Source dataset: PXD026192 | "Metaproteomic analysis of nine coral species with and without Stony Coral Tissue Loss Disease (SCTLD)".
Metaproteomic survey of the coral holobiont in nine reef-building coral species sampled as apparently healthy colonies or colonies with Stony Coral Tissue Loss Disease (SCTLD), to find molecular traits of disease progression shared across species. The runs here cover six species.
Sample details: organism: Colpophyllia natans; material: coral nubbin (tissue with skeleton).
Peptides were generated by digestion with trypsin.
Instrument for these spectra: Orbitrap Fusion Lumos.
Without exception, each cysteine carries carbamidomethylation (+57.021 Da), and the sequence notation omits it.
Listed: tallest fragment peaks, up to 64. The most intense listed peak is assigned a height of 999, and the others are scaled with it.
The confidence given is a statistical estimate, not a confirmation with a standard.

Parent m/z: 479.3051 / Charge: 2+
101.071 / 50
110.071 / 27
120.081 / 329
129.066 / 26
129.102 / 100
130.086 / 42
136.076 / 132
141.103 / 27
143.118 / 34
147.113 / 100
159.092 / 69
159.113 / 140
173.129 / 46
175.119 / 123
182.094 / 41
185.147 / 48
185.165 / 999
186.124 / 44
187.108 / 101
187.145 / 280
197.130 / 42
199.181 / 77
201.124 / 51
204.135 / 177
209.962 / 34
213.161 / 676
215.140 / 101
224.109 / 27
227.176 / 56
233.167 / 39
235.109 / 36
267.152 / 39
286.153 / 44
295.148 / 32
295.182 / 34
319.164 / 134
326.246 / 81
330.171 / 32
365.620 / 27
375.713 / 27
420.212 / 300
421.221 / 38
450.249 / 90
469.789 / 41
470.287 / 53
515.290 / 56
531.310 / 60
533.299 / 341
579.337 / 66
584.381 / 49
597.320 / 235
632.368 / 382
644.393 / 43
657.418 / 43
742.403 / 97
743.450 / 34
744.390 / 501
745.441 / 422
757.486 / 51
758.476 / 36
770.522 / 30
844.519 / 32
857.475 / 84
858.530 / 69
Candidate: VLIVITDGK - 50% or VLLVITDGK - 50%
I/L variants: identical fragment masses.
Annotated peaks (top candidate): a2 (185.165), b2 (213.161), y7 (745.441), y6 (632.368), y5 (533.299), y4 (420.212), int. IT-CO (187.145), y2 (204.135), y3 (319.164), int. IT (215.140), y2-NH3 (187.108), y1-H2O (129.102), y1 (147.113), b3 (326.246), int. LI-CO (199.181), y8 (858.530), y5-H2O (515.290), int. LI (227.176), y2-H2O (186.124), y1-NH3 (130.086), int. IT-H2O (197.130), y5^2+ (267.152)